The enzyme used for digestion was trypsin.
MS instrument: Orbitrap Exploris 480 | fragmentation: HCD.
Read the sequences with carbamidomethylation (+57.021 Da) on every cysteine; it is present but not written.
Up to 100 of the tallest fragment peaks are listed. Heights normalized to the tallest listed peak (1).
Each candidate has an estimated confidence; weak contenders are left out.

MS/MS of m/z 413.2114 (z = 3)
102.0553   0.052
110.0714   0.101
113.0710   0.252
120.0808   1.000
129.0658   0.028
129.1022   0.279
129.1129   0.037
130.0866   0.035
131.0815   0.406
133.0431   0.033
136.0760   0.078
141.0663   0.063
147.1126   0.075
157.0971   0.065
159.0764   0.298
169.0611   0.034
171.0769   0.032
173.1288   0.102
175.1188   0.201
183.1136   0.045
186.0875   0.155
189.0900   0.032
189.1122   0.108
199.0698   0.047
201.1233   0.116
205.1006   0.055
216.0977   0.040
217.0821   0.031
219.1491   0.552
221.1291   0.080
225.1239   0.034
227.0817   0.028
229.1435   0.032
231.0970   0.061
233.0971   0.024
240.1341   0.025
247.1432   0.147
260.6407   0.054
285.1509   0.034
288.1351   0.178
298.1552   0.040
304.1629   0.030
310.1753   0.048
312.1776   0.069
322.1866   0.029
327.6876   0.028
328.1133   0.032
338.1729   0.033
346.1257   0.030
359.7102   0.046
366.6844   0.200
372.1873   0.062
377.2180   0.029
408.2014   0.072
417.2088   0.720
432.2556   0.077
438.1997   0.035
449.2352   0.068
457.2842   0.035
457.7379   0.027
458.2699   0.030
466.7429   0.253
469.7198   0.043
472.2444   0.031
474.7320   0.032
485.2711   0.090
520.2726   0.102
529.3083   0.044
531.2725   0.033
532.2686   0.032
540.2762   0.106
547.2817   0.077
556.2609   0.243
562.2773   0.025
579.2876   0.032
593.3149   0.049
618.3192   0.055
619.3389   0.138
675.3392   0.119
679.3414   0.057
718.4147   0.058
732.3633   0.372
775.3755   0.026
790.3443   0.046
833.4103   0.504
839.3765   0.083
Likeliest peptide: GTFVTGGADKER, probability 99%
Molecular formula: C52H84N16O19 | Explained intensity: 65% | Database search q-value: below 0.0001
Identified fragments: 102.06 imm. E; 120.08 imm. F; 129.07 internal GA; 129.11 imm. R; 131.08 a2; 141.07 b2-H2O; 159.08 b2; 173.13 internal VT-CO; 175.12 y1; 183.11 internal VT-H2O; 186.09 internal GGA; 201.12 internal VT; 216.10 internal TGG; 219.15 internal FV-CO; 247.14 internal FV; 288.14 b3-H2O; 304.16 y2; 338.17 y6²⁺; 366.68 y7²⁺; 408.20 y8-H2O²⁺; 417.21 y8²⁺; 432.26 y3; 457.74 y9-H2O²⁺; 466.74 y9²⁺; 531.27 y10-H2O²⁺; 540.28 y10²⁺; 547.28 y4; 618.32 y5; 675.34 y6; 732.36 y7; 833.41 y8
Further peaks fit a co-eluting peptide: KQDITDTEVVAHHR/4 at m/z 412.97, with 312.18 y2; 372.19 b3; 449.24 y3; 485.27 b4; 520.27 y4; 619.34 y5; 718.41 y6